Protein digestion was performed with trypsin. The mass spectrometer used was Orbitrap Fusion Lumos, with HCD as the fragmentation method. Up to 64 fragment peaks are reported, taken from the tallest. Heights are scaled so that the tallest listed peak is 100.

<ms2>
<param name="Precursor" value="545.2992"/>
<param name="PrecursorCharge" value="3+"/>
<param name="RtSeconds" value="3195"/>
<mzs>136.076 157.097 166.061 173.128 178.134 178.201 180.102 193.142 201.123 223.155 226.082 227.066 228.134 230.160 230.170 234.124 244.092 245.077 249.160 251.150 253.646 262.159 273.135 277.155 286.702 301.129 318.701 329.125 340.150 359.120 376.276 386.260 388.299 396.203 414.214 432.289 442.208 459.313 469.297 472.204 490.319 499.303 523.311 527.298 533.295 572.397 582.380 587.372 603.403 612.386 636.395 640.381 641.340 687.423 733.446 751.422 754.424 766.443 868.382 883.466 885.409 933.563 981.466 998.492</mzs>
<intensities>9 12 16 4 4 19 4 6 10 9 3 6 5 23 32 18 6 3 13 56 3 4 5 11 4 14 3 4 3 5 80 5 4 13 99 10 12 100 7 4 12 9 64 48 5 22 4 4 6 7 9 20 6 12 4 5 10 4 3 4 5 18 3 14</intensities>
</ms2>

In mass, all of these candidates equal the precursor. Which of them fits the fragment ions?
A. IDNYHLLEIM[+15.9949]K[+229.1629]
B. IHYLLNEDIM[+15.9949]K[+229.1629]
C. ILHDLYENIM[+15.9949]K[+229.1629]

Candidate B.

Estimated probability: 99%
Fragment assignments:
ion	m/z
y2-CH4SO+	459.313
b3+	414.214
y1+	376.276
y2+	523.311
b2+	251.150
b4+	527.298
whole tag	230.170
y2-CH4SO++	230.160
y3-CH4SO+	572.397
b5+	640.381
b8+	998.492
internal HY	301.129
b3-H2O+	396.203
internal YL-CO	249.160
y4-CH4SO+	687.423
internal YL	277.155
b6+	754.424
a2+	223.155
y3+	636.395
immonium Y	136.076
a4+	499.303
a5+	612.386
internal ED-H2O	227.066
internal NE	244.092
internal NED	359.120
y4+	751.422
internal LN	228.134
internal HY-CO	273.135
y2++	262.159
b7+	883.466
y3-CH4SO++	286.702
internal LNED	472.204
internal ED	245.077
b8-NH3+	981.466
y3++	318.701
internal NE-H2O	226.082
y2-NH3++	253.646